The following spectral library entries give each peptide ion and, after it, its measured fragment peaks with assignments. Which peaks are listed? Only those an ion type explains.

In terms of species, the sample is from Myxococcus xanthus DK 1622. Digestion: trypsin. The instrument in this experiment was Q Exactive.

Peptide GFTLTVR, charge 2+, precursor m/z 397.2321
72.082; 41 "immonium V"
74.061; 17 "immonium T"
86.097; 92 "immonium L/I"
120.081; 100 "immonium F"
175.119; 29 "y_1"
177.102; 94 "a_2"
187.144; 16 "internal TL-CO"
197.128; 5 "internal TL-H2O"
205.097; 23 "b_2"
215.139; 7 "internal TL"
274.187; 6 "y_2"
286.181; 10 "y_5-H2O^2"
288.135; 8 "b_3-H2O"
306.145; 7 "b_3"
359.715; 6 "y_6-H2O^2"
375.235; 46 "y_3"
388.224; 5 "parent-H2O^2"
488.319; 25 "y_4"
589.367; 51 "y_5"
ID confidence: 99%

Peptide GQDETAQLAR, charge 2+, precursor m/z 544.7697
84.045; 30 "immonium E-H2O"
86.097; 27 "immonium L/I"
101.071; 33 "immonium Q"
102.055; 12 "immonium E"
112.087; 12 "immonium R-NH3"
158.092; 24 "a_2"
169.061; 69 "b_2-NH3"
175.119; 64 "y_1"
186.088; 72 "b_2"
246.155; 29 "y_2"
284.088; 25 "b_3-NH3"
301.114; 21 "b_3"
359.240; 24 "y_3"
487.299; 26 "y_4"
558.336; 48 "y_5"
659.384; 67 "y_6"
788.426; 37 "y_7"
903.452; 100 "y_8"
ID confidence: 99%

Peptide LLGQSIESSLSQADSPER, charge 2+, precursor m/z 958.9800
175.119; 26 "y_1"
186.088; 15 "internal GQ"
199.181; 44 "a_2"
201.123; 11 "internal SI"
227.175; 38 "b_2"
255.109; 14 "internal GQS-H2O"
273.119; 12 "internal GQS"
284.195; 5 "b_3"
299.172; 20 "internal LGQ"
401.215; 24 "y_3"
412.257; 14 "b_4"
481.278; 10 "b_5-H2O"
488.247; 64 "y_4"
499.289; 13 "b_5"
603.273; 17 "y_5"
674.310; 24 "y_6"
802.370; 16 "y_7"
889.398; 54 "y_8"
1002.489; 24 "y_9"
1089.515; 37 "y_10"
1176.554; 74 "y_11"
1287.584; 15 "y_12-H2O"
1305.594; 100 "y_12"
1418.683; 32 "y_13"
1505.703; 60 "y_14"
1690.803; 19 "y_16"
ID confidence: 99%

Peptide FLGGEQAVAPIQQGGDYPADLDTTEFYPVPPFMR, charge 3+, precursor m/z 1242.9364
284.124; 8 "internal PAD"
306.159; 2 "y_2"
339.204; 4 "internal PIQ"
512.236; 9 "internal PADLD"
550.277; 5 "y_4"
630.303; 5 "y_5-NH3"
632.309; 4 "b_6"
647.333; 100 "y_5"
703.339; 8 "b_7"
746.395; 4 "y_6"
784.397; 2 "b_8-H2O"
785.388; 2 "b_8-NH3"
802.412; 15 "b_8"
843.456; 69 "y_7"
855.440; 5 "b_9-H2O"
873.447; 20 "b_9"
1006.519; 22 "y_8"
1083.586; 4 "b_11"
1153.590; 16 "y_9"
1282.612; 9 "y_10"
1339.691; 2 "b_13"
1383.663; 6 "y_11"
1484.722; 8 "y_12"
1599.740; 8 "y_13"
1712.808; 4 "y_14"
1713.851; 2 "b_17-H2O"
1714.803; 3 "b_17-NH3"
1731.813; 5 "b_17"
1827.839; 2 "y_15"
1828.866; 3 "b_18"
1995.970; 15 "y_17"
1996.948; 14 "b_20-H2O"
ID confidence: 99%

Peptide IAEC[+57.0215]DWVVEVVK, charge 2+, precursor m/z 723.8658
102.055; 15 "immonium E"
129.102; 18 "y_1-H2O"
130.086; 15 "y_1-NH3"
133.043; 15 "immonium C(cam)"
147.113; 34 "y_1"
157.134; 82 "a_2"
159.092; 22 "immonium W"
173.092; 13 "internal AE-CO"
185.128; 100 "b_2"
201.087; 21 "internal AE"
229.118; 11 "internal VE"
246.181; 28 "y_2"
276.065; 15 "internal C[+57.0215]D"
290.081; 11 "internal EC[+57.0215]"
314.171; 17 "b_3"
328.187; 17 "internal VVE"
345.250; 20 "y_3"
427.255; 11 "internal VVEV"
462.144; 13 "internal C[+57.0215]DW"
474.292; 36 "y_4"
573.360; 49 "y_5"
672.430; 41 "y_6"
858.509; 32 "y_7"
973.537; 32 "y_8"
1133.566; 31 "y_9"
1262.607; 25 "y_10"
1333.644; 18 "y_11"
ID confidence: 99%